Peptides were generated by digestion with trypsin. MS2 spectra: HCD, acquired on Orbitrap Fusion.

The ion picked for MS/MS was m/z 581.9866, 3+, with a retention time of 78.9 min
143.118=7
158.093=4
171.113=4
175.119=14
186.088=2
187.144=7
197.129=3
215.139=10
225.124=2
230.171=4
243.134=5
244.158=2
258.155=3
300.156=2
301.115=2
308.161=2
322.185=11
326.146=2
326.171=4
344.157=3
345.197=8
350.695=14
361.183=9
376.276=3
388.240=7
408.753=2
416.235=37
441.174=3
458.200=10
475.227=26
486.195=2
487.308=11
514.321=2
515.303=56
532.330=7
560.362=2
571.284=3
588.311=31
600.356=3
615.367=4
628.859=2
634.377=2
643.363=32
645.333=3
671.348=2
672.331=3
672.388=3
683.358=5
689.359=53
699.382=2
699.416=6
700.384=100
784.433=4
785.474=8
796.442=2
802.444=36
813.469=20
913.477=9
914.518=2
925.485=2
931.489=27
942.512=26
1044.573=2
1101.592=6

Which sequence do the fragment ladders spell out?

Neutral precursor mass: 1742.938 Da, from m/z 581.9866 at charge 3+.

For the y series, read from the C-terminus and start from water plus a proton (19.018):
y1 175.119: +156.101 = R
y? 361.183: +186.064 = perhaps W, or A + D, or E + G (order unknown)
y? 475.227: +114.044 = N
y? 588.311: +113.084 = L/I
y? 689.359: +101.048 = T
y? 802.444: +113.085 = L/I
y? 931.489: +129.045 = E
y? 1044.573: +113.084 = L/I
y? 1101.592: +57.019 = G
Subtracting the last y ion from MH+: 642.35 = an unresolved gap

b ladder (N-terminus first), start = proton (1.007):
b1 345.197: +344.190 = D with the terminal +229.16
b2 416.235: +71.038 = A
b3 515.303: +99.068 = V
b4 643.363: +128.060 = Q
b5 700.384: +57.021 = G
b6 813.469: +113.085 = L/I
b7 942.512: +129.043 = E

The steps fix (+229.16)-DAVQGLELTLN[186.064]R, where a mass stands for residues that they leave open. Mass does not tell L from I, so L stands for either.

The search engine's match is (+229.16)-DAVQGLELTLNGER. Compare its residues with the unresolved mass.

GE weighs 186.064, for the gap of 186.064.
Its calculated mass is 1742.937 Da, and the precursor gives 1742.938.

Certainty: 99%
Fragment annotation: [(700.384, "b5"), (515.303, "b3"), (689.359, "y6"), (416.235, "b2"), (802.444, "y7"), (643.363, "b4"), (588.311, "y5"), (931.489, "y8"), (475.227, "y4"), (942.512, "b7"), (813.469, "b6"), (175.119, "y1"), (487.308, "a3"), (458.200, "y4-NH3"), (215.139, "LT internal"), (913.477, "y8-H2O"), (361.183, "y3"), (345.197, "b1"), (785.474, "a6"), (388.240, "a2"), (143.118, "AV-CO internal"), (187.144, "LT-CO internal"), (1101.592, "y10"), (683.358, "b5-NH3"), (243.134, "LE internal"), (615.367, "a4"), (158.093, "y1-NH3"), (171.113, "AV internal"), (230.171, "intact tag"), (784.433, "y7-H2O"), (197.129, "LT-H2O internal"), (344.157, "y3-NH3"), (571.284, "y5-NH3"), (672.331, "y6-NH3"), (672.388, "a5"), (186.088, "QG internal"), (225.124, "LE-H2O internal"), (914.518, "a7"), (796.442, "b6-NH3"), (301.115, "NGE internal"), (671.348, "y6-H2O"), (300.156, "GLE internal"), (925.485, "b7-NH3"), (1044.573, "y9")]